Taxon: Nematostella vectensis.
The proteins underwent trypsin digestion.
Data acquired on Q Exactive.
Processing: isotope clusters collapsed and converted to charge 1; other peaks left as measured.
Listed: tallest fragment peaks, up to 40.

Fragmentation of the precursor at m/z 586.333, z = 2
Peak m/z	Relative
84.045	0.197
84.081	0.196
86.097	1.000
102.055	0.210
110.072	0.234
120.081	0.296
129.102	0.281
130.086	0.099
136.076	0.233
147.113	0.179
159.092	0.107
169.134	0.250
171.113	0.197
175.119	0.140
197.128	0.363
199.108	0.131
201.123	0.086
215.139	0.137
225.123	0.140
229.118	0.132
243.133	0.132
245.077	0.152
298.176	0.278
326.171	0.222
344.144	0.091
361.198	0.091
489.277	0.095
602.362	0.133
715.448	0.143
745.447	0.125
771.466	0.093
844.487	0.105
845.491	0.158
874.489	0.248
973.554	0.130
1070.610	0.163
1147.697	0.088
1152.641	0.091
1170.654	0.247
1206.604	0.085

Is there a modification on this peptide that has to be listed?
No, there is none to report.

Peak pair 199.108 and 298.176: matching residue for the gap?
The gap comes to 99.068. The residue that fits is valine (V), residue mass 99.068.

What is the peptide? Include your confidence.
TPVEAVVDTIK, secure, 99%

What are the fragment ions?
84.05,imm(E-H2O)
84.08,imm(K-NH3)
86.10,imm(L/I)
102.06,imm(E)
129.10,y1-H2O+
130.09,y1-NH3+
147.11,y1+
171.11,a2+
199.11,b2+
298.18,b3+
326.17,int(PVE)
745.45,y7+
874.49,y8+
973.55,y9+
1070.61,y10+